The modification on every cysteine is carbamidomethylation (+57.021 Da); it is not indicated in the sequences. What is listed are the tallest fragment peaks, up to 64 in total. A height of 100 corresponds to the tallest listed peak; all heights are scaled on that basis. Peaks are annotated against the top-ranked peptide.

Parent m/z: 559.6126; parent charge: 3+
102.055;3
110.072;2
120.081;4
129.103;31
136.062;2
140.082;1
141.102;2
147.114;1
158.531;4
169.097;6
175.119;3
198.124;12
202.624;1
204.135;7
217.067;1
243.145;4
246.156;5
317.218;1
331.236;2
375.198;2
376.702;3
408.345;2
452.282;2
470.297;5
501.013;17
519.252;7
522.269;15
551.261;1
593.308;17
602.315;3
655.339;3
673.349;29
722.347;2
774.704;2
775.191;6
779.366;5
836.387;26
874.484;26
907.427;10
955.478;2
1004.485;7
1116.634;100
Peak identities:
175.119	y1 +R
246.156	y2 +A
375.198	y3 +E
522.269	y4 +F
593.308	y5 +A
722.347	y6 +E
779.366	y7 +G
836.387	y8 +G
907.427	y9 +A
1004.485	y10 +P
602.315	b6
673.349	b7 +A
955.478	b11
655.339	b7-H2O
376.702	b8-H2O++
102.055	imm. E
120.081	imm. F
Leading candidate: GTDKTVAPAGGEAFEAR
Probability correct: 99%
Elemental formula: C71H113N21O26
Calculated mass: 1675.8166 Da
Error: -0.4 ppm
Share of listed intensity explained: 36%
Backbone bonds with an ion: 11 of 16
Source protein: Cysteine--tRNA ligase (cysS, Q8XCT9)
Residues: 325-341
Taxon: Escherichia coli
Residues the ladder does not order: G1-V6

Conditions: The sample is from Escherichia coli. The sample: strain: chi1488 (minicell-producing); material: minicells (cell poles); extract: anti-GFP pull-down of MS2-GFP-bound RNA, on-bead tryptic digest. Proteins were subjected to digestion with trypsin. Instrument = Q Exactive Plus. The peak lists were processed by MaxQuant, which moves fragments of known charge to their 1+ m/z.